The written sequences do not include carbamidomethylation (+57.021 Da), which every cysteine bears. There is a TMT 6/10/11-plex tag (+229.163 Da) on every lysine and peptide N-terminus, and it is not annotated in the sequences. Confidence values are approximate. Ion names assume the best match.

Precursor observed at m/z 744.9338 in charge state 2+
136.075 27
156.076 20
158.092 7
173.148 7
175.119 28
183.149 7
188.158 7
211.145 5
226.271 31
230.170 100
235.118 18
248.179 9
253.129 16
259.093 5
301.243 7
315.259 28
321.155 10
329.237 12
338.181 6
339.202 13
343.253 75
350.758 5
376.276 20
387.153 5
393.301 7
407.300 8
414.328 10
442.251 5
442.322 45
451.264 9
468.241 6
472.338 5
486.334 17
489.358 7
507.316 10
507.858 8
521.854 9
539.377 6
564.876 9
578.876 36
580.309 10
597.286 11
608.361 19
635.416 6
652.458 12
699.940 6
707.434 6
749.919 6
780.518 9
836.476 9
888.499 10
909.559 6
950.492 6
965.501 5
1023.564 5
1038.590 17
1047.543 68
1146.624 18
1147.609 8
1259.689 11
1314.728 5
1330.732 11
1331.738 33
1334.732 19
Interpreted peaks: 175.119 [y1], 338.181 [y2], 451.264 [y3], 580.309 [y4], 950.492 [y7], 1047.543 [y8], 1146.624 [y9], 343.253 [b1], 442.322 [b2], 539.377 [b3], 652.458 [b4], 780.518 [b5], 909.559 [b6], 1038.590 [b7], 158.092 [y1-17], 321.155 [y2-17], 315.259 [a1], 414.328 [a2], 183.149 [internal PL-28], 211.145 [internal PL], 259.093 [internal EE], 339.202 [internal PLQ], 387.153 [internal QEE], 468.241 [internal PLQE], 597.286 [internal PLQEE], 136.075 [immonium Y], 230.170 [cleaved tag]
Interpretation: LVPLQEEIYR, probability 0.99
Modified residues: only the fixed ones
Elemental formula: C66[13C]4H114N15[15N]O19
Monoisotopic mass: 1487.8551 Da
Precursor mass error: -1.4 ppm
Intensity explained: 56%
Cleavages seen: 9 of 9
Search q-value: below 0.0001
From protein: DNA excision repair protein ERCC-6-like (ERCC6L, Q2NKX8)
Taxon: Homo sapiens

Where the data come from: Source organism: Homo sapiens. Sample details: strain: SaOS-2; material: osteosarcoma cells; tmt mix: MST4 overexpression and empty vector control, three replicates each. For digestion, trypsin was used. Fragmentation by HCD; spectra measured on Orbitrap Fusion.